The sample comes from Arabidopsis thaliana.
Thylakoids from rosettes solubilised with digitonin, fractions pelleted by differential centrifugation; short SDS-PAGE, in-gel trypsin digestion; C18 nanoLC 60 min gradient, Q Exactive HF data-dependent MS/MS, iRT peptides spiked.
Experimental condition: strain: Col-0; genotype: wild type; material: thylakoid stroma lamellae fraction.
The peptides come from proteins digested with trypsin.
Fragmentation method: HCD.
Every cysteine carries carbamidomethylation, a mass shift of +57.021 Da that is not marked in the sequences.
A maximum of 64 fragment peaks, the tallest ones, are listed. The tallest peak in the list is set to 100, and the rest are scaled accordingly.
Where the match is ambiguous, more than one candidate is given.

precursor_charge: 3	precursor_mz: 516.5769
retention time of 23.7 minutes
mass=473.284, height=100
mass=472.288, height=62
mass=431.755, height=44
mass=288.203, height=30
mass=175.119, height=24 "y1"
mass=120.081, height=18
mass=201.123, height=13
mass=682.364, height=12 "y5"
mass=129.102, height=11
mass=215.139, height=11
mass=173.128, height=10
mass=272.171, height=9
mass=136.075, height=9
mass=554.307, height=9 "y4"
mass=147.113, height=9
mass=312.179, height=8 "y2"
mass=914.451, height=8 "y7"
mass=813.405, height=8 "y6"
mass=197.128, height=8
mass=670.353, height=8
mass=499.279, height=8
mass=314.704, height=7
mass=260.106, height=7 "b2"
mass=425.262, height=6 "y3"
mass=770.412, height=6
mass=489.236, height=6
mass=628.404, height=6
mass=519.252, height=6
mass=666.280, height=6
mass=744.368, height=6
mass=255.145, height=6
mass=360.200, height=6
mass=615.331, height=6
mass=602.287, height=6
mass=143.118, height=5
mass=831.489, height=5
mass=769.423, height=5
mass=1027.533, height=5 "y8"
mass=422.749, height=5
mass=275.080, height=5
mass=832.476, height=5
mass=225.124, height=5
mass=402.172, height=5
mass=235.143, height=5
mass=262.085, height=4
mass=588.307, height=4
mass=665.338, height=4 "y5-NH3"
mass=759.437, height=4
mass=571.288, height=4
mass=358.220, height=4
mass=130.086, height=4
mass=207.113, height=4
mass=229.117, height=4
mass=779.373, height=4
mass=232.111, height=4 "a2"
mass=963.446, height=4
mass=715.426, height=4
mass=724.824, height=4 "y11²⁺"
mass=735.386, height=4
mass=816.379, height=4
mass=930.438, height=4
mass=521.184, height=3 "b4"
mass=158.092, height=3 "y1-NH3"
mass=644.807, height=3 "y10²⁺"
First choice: VCNM(+15.99)LTMQELHR, probability 99%
Molecular formula: C62H106N20O20S3
Monoisotopic mass: 1546.7054 Da
Matched intensity: 18%
Bond coverage: 10 of 11
Neutral mass: 1546.709 Da
Order not shown by the fragments: N3-M4